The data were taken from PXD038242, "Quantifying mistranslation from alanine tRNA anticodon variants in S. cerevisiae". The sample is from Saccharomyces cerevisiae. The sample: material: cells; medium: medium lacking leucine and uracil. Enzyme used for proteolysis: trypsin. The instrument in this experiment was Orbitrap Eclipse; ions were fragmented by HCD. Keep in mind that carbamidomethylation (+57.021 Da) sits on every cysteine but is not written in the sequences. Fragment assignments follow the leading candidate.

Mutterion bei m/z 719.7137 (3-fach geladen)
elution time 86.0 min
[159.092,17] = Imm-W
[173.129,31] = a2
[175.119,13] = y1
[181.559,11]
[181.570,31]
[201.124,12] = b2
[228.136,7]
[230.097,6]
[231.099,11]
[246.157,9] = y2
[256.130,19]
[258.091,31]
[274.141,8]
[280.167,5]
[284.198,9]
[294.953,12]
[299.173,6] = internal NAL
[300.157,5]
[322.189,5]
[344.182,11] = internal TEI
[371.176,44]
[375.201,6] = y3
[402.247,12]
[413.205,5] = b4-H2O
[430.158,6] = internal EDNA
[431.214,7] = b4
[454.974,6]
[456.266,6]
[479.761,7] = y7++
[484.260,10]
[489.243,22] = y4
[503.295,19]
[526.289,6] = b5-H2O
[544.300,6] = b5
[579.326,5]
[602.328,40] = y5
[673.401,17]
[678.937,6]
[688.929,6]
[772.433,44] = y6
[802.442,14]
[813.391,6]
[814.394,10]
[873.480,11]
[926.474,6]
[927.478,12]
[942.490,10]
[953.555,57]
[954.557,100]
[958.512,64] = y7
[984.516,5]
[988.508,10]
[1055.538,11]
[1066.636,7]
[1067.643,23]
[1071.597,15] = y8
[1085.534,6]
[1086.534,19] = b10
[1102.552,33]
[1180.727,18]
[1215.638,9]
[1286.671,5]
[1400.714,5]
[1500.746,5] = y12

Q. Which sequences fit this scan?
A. TVTEIIEDNALWK(ac)LNEAR - 0.99

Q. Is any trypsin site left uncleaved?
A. None.

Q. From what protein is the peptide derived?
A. Resistance to glucose repression protein 1 (REG1, Q00816), residues 284 to 301.

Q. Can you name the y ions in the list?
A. y1, y2, y3, y4, y5, y6, y7, y8 and y12.

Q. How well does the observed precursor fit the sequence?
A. From the calculated m/z, 719.7111, an error of +3.7 ppm follows.